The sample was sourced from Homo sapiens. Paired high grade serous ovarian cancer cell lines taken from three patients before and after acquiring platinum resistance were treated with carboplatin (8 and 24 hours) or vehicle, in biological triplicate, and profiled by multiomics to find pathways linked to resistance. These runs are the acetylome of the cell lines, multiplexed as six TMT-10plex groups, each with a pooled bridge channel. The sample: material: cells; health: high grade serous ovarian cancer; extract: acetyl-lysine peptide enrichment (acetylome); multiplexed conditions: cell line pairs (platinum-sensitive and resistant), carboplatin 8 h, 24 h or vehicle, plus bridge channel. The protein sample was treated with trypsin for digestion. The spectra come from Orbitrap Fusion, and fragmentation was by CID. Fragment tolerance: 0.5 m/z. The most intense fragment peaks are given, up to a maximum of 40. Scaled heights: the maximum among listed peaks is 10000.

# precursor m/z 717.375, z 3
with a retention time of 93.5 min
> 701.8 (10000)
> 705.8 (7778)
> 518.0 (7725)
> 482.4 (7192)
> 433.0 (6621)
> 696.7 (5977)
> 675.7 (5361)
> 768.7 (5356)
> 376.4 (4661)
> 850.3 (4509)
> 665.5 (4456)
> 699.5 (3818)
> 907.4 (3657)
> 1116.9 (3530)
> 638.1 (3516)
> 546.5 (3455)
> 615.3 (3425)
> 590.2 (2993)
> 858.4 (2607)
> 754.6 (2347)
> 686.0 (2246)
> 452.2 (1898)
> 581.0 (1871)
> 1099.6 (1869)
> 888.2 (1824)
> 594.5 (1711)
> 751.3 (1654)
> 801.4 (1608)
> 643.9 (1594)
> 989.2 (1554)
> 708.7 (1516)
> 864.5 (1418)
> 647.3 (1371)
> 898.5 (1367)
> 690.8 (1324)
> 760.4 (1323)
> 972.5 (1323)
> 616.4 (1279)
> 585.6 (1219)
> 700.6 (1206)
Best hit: [TMT6plex]-HWVVIVAGSNGWYNYR
Est. probability: 99%
Modified residues: a TMT 6/10/11-plex tag on the N-terminus; Formula: C99[13C]4H145N26[15N]O24; Theoretical neutral mass: 2149.1060 Da; Intensity explained: 59%; Backbone bonds with an ion: 11 of 15; From protein: Legumain (LGMN, Q99538); Organism: Homo sapiens; Observed mass: 2149.103 Da; Order not fixed by the main ion series: H1-V4, Y15-R16
Identified fragments:
518.0 b7++
482.4 b6++
433.0 b5++
675.7 b11++
768.7 b12++
376.4 b4++
850.3 b13++
907.4 b14++
638.1 b10-H2O++
546.5 b8++
615.3 y4+
590.2 b9++
858.4 y6+
452.2 y3+
581.0 b9-H2O++
594.5 y10++
751.3 b4+
801.4 y5+
643.9 y11++
864.5 b5+
647.3 b10++
972.5 y7+
616.4 y4+ iso1